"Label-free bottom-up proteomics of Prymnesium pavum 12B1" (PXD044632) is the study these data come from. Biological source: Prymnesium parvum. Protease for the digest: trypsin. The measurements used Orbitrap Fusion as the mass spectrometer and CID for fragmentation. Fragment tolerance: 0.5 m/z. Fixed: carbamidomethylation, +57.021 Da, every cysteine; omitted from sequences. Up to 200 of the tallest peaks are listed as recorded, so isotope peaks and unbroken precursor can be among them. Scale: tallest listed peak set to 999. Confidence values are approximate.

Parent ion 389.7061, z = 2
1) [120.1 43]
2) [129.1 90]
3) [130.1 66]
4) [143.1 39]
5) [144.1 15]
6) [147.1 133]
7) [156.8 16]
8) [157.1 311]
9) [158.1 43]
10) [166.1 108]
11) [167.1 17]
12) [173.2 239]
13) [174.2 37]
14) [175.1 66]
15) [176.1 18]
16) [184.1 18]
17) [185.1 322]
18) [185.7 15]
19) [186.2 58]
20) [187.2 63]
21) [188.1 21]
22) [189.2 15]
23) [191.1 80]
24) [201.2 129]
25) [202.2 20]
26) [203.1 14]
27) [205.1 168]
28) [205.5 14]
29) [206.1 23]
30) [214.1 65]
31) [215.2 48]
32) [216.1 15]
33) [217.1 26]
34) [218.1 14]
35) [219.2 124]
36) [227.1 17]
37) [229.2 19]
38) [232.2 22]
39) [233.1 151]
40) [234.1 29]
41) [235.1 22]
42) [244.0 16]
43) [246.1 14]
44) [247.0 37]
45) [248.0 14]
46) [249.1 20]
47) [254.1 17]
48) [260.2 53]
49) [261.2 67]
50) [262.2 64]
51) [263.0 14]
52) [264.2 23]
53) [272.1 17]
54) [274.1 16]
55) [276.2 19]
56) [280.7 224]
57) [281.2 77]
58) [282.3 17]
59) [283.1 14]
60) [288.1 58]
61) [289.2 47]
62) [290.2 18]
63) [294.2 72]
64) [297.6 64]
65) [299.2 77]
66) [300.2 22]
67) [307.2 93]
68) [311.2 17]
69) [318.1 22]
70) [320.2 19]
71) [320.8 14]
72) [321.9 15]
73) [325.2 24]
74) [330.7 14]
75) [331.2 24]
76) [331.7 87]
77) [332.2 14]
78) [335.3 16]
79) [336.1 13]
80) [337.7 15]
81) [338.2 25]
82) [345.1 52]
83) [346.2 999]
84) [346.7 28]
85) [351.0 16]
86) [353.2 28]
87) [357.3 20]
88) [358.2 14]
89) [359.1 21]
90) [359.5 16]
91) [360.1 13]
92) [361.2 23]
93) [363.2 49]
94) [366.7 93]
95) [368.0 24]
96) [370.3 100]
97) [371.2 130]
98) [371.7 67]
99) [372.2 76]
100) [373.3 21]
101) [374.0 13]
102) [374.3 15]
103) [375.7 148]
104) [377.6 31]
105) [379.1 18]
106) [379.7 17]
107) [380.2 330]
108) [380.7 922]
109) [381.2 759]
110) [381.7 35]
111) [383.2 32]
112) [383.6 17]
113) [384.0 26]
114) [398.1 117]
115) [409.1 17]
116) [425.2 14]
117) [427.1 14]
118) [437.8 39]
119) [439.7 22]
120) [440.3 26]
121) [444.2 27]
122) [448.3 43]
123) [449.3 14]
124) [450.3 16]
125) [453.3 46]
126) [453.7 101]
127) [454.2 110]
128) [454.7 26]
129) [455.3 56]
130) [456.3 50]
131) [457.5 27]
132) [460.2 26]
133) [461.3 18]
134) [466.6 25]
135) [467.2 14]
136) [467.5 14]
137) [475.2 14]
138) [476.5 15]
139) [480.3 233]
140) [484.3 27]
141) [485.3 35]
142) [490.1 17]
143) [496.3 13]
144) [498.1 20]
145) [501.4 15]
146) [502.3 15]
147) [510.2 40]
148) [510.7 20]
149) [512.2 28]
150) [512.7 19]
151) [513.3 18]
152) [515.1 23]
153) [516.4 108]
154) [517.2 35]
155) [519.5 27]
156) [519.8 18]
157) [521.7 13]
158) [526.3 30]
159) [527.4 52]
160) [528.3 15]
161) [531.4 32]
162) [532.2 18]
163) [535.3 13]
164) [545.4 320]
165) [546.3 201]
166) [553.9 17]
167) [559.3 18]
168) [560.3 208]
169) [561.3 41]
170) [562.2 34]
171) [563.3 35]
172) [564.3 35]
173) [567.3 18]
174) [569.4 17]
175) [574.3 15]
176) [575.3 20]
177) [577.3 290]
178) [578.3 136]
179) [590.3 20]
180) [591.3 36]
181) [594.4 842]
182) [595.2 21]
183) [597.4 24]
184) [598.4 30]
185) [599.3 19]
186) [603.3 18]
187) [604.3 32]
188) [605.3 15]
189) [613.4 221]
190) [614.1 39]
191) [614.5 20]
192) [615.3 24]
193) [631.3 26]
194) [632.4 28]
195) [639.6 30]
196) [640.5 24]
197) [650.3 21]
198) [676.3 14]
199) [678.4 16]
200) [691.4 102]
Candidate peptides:
#1 SPNVSFK, probability 0.99
Modifications: none
Formula: C35H55N9O11
Precursor mass error: -5.7 ppm
Intensity explained: 36%
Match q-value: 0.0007
Protein's organism: Prymnesium parvum
Ions assigned: 147.1: y1 +K, 294.2: y2 +F, 480.3: y4 +VS, 594.4: y5 +N, 691.4: y6 +P, 346.2: y6++, 185.1: b2 +SP, 299.2: b3 +N, 398.1: b4 +V, 485.3: b5 +S, 129.1: y1-H2O, 577.3: y5-NH3, 157.1: a2, 380.7: precursor-H2O++, 120.1: F immonium, 578.3: y5-NH3 iso1, 595.2: y5 iso1